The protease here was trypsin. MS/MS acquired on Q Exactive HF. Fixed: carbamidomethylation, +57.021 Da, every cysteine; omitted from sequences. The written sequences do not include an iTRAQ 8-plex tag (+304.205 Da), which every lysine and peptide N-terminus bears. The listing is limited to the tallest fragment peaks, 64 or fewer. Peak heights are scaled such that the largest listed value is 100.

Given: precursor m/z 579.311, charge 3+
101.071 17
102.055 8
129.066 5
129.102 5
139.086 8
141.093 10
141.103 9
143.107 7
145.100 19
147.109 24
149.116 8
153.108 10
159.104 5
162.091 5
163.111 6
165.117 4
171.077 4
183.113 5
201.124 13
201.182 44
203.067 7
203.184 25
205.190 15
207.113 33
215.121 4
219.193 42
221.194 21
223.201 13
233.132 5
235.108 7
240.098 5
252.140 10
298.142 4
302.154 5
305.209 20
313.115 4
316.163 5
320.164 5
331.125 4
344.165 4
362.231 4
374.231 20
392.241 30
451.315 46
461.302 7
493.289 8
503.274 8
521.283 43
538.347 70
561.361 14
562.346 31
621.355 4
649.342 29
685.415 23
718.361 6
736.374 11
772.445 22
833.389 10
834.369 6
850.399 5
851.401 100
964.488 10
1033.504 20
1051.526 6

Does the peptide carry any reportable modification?
Negative.

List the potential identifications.
SEQSDLSFSK
Probability: 0.99

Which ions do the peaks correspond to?
mz,ion
451.315,y1
538.347,y2
685.415,y3
772.445,y4
392.241,b1
521.283,b2
649.342,b3
736.374,b4
851.401,b5
964.488,b6
1051.526,b7
503.274,b2-H2O
718.361,b4-H2O
833.389,b5-H2O
834.369,b5-NH3
1033.504,b7-H2O
493.289,a2
183.113,internal LS-H2O
201.124,internal LS
203.067,internal SD
207.113,internal SF-CO
235.108,internal SF
313.115,internal QSD-H2O
331.125,internal QSD
101.071,Imm-Q
102.055,Imm-E
305.209,whole tag

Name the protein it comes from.
Immunoglobulin C1-set domain-containing protein (A0A8C2NNF7), residues 108 to 117; it is shared, with other genes numbering 4.

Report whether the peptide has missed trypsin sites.
No site was missed.

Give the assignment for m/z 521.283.
m/z 521.283 is labelled b2, which refers to the first 2 residues (SE), charge 1+.